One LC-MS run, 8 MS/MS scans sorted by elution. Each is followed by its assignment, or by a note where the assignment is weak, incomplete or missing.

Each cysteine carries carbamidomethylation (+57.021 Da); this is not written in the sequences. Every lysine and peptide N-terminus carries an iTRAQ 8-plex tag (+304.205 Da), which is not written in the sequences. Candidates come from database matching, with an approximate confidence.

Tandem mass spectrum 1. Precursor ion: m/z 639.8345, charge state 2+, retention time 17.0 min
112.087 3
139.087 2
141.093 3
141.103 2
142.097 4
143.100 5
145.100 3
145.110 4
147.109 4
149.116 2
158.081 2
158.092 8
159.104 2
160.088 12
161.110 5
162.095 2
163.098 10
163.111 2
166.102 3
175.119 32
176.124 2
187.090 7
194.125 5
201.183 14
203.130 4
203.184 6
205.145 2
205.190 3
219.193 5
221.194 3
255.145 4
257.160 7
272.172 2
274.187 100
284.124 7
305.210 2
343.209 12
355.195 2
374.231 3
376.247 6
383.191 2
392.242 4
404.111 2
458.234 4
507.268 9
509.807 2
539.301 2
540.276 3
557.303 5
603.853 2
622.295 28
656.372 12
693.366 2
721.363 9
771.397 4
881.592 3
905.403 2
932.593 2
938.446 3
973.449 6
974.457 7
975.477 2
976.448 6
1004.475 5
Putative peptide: SDDVPADVR as its M+1 isotope
Estimated probability: 99%
Annotated peaks:
| m/z | ion |
|---|---|
| 112.087 | imm(R-NH3) |
| 158.092 | y1-NH3 |
| 175.119 | y1 |
| 176.124 | y1 M+1 |
| 257.160 | y2-NH3 |
| 274.187 | y2 |
| 284.124 | PAD internal |
| 305.210 | whole tag |
| 383.191 | DVPA internal |
| 392.242 | b1 |
| 507.268 | b2 |
| 539.301 | y5-H2O |
| 540.276 | y5-NH3 |
| 557.303 | y5 |
| 622.295 | b3 |
| 656.372 | y6 |
| 693.366 | a4 |
| 721.363 | b4 |
| 771.397 | y7 |
| 1004.475 | b7 |

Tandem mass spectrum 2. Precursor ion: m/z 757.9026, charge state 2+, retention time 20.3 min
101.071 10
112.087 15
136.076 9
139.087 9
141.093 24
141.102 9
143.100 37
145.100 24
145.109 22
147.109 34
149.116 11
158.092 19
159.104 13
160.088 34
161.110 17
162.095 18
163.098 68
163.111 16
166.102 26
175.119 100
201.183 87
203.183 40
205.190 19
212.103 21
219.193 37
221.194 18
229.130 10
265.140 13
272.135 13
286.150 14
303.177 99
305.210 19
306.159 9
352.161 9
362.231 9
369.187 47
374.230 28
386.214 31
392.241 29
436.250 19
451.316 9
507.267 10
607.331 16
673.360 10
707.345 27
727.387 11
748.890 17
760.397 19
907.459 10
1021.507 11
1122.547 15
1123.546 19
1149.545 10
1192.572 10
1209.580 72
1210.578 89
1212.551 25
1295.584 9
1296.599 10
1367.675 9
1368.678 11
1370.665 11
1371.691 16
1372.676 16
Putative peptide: STNFSSSLPNR as its M+1 isotope
Estimated probability: 99%
Annotated peaks:
| m/z | ion |
|---|---|
| 112.087 | imm(R-NH3) |
| 158.092 | y1-NH3 |
| 175.119 | y1 |
| 272.135 | y2-NH3 |
| 305.210 | whole tag |
| 369.187 | y3-NH3 |
| 386.214 | y3 |
| 392.241 | b1 |
| 607.331 | b3 |
| 673.360 | y6 |
| 748.890 | p-NH3 2+ |
| 760.397 | y7 |
| 907.459 | y8 |
| 1021.507 | y9 |
| 1122.547 | y10 |
| 1123.546 | y10 M+1 |

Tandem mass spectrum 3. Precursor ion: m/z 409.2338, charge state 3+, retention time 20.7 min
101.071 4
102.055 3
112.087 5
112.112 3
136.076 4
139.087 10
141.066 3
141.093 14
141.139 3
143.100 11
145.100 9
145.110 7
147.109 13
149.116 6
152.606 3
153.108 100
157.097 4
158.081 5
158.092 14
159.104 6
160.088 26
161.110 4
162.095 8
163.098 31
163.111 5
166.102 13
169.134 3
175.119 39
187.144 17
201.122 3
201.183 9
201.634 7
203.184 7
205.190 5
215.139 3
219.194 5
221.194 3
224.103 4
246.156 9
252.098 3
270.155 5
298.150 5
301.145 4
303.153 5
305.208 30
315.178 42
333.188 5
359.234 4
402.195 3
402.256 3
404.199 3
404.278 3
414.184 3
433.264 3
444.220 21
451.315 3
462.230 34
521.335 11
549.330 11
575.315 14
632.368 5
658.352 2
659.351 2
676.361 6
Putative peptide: PFTIESAR as its M+1 isotope
Estimated probability: 99%
Annotated peaks:
| m/z | ion |
|---|---|
| 102.055 | imm(E) |
| 112.087 | imm(R-NH3) |
| 158.092 | y1-NH3 |
| 175.119 | y1 |
| 246.156 | y2 |
| 315.178 | y3-H2O |
| 333.188 | y3 |
| 444.220 | y4-H2O |
| 462.230 | y4 |
| 521.335 | a2 |
| 549.330 | b2 |
| 575.315 | y5 |
| 632.368 | b3-H2O |
| 658.352 | y6-H2O |
| 659.351 | y6-H2O M+1 |
| 676.361 | y6 |

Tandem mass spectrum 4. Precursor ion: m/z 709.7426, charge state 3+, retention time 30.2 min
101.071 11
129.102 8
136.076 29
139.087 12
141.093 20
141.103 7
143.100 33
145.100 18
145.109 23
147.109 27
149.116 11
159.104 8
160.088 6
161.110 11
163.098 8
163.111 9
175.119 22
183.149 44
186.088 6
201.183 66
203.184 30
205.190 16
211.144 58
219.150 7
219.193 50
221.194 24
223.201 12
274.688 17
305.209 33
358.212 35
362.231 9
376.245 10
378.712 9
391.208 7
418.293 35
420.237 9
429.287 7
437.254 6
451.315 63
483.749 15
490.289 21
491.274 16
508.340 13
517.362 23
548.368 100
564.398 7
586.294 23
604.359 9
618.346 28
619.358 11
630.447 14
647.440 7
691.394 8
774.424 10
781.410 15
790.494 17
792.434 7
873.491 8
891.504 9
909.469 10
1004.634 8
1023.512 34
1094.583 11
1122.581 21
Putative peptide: GQQYQGGVPLFVPK as its M+1 isotope
Estimated probability: 99%
Annotated peaks:
| m/z | ion |
|---|---|
| 101.071 | imm(Q) |
| 136.076 | imm(Y) |
| 274.688 | y2 2+ |
| 305.209 | whole tag |
| 358.212 | PLF internal |
| 362.231 | b1 |
| 451.315 | y1 |
| 490.289 | b2 |
| 548.368 | y2 |
| 618.346 | b3 |
| 647.440 | y3 |
| 781.410 | b4 |
| 909.469 | b5 |
| 1004.634 | y6 |
| 1023.512 | b7 |
| 1094.583 | a8 |
| 1122.581 | b8 |

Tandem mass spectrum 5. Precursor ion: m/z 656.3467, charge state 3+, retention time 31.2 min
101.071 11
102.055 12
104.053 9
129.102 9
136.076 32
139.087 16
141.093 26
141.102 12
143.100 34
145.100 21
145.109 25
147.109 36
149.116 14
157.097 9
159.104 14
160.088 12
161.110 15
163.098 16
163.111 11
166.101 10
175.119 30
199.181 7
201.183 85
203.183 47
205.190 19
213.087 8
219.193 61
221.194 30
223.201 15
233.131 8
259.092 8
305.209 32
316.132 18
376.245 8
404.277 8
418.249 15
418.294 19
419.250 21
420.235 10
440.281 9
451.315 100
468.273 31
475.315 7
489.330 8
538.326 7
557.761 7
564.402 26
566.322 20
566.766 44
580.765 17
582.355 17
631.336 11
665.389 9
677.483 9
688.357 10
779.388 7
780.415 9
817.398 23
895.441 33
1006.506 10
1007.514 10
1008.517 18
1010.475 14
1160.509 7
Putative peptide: NFVDDLM(+15.99)TQMK as its M+1 isotope
Estimated probability: 98%
Annotated peaks:
| m/z | ion |
|---|---|
| 101.071 | imm(Q) |
| 104.053 | imm(M) |
| 305.209 | whole tag |
| 419.250 | b1 |
| 451.315 | y1 |
| 538.326 | a2 |
| 566.322 | b2 |
| 582.355 | y2 |
| 665.389 | b3 |
| 780.415 | b4 |
| 895.441 | b5 |
| 1008.517 | b6 |

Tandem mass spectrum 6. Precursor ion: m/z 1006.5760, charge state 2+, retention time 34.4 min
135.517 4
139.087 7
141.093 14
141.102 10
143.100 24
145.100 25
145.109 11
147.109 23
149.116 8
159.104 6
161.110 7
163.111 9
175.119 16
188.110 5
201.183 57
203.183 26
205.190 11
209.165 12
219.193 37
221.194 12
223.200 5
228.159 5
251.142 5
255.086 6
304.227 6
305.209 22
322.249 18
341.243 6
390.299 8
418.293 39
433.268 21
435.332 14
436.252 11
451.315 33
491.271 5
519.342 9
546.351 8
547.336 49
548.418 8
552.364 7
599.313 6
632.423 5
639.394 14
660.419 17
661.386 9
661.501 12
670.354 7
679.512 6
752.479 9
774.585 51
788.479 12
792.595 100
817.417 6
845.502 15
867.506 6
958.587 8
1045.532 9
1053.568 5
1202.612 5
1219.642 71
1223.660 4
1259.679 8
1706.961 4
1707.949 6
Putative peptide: LEIQGIADDISTK as its M+1 isotope
Estimated probability: 99%
Annotated peaks:
| m/z | ion |
|---|---|
| 305.209 | whole tag |
| 390.299 | a1 |
| 418.293 | b1 |
| 451.315 | y1 |
| 519.342 | a2 |
| 547.336 | b2 |
| 552.364 | y2 |
| 632.423 | a3 |
| 639.394 | y3 |
| 660.419 | b3 |
| 752.479 | y4 |
| 788.479 | b4 |
| 845.502 | b5 |
| 867.506 | y5 |
| 958.587 | b6 |
| 1053.568 | y7 |
| 1223.660 | y9 |
| 1259.679 | b9 |

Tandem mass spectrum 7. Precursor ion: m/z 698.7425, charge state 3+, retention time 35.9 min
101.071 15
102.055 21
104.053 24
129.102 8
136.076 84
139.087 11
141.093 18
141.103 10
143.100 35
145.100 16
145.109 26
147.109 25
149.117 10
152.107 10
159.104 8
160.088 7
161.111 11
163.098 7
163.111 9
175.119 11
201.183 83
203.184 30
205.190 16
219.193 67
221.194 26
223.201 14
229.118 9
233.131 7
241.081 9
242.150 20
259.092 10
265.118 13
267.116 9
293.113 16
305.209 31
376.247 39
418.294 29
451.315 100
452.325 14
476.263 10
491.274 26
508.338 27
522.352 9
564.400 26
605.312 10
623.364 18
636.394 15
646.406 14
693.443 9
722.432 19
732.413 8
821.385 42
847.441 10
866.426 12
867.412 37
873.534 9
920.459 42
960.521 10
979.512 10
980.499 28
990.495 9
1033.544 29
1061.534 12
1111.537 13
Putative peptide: LANDEIIQAAINAK as its M+2 isotope
Estimated probability: 55%
Other candidates: LANDEIIQ(+0.98)AAINAK as its M+1 isotope (prob. 10%)
The extra dalton could be deamidation or an isotope peak.
Annotated peaks under the best match:
| m/z | ion |
|---|---|
| 101.071 | imm(Q) |
| 102.055 | imm(E) |
| 305.209 | whole tag |
| 418.294 | b1 |
| 451.315 | y1 |
| 522.352 | y2 |
| 636.394 | y3 |
| 847.441 | b5 |
| 960.521 | b6 |

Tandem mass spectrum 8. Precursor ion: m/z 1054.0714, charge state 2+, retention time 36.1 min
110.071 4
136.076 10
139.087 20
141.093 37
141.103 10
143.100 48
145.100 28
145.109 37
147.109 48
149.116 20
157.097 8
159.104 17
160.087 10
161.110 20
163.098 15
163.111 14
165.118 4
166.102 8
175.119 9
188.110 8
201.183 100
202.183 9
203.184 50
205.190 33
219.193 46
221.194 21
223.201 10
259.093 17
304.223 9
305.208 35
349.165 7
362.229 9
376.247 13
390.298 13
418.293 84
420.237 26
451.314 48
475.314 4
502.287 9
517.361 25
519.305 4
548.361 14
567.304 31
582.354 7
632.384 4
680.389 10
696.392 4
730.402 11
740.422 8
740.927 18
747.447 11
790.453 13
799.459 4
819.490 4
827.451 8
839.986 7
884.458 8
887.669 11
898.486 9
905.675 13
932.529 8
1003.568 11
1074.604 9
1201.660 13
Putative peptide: IVTEANAAFGMNMK as its M+2 isotope
Estimated probability: 99%
Annotated peaks:
| m/z | ion |
|---|---|
| 305.208 | whole tag |
| 390.298 | a1 |
| 418.293 | b1 |
| 451.314 | y1 |
| 517.361 | b2 |
| 582.354 | y2 |
| 696.392 | y3 |
| 747.447 | b4 |
| 884.458 | y5 |
| 932.529 | b6 |
| 1003.568 | b7 |
| 1074.604 | b8 |

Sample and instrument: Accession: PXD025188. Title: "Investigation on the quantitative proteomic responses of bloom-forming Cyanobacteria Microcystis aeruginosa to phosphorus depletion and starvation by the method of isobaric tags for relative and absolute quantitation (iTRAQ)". Material from Microcystis aeruginosa was analysed. Cells ground in liquid nitrogen, TCA/acetone precipitation, SDT lysis, FASP trypsin digestion, 8-plex iTRAQ labelling, pooled, SCX fractionation into 15 fractions, C18 nanoLC-MS/MS (60 min) on Q Exactive, positive mode, top-10 HCD. Conditions of this sample: strain: FACHB-905; material: cells; medium: BG-11 with varied phosphorus; time: 7 days; mixed conditions: phosphorus 5.4 mg/L (2 replicates), 0.054 mg/L (3 replicates), 0 mg/L (3 replicates); fraction: SCX fraction 5. Enzymatic digestion was performed using trypsin. Note that the data were acquired on Q Exactive HF with HCD fragmentation.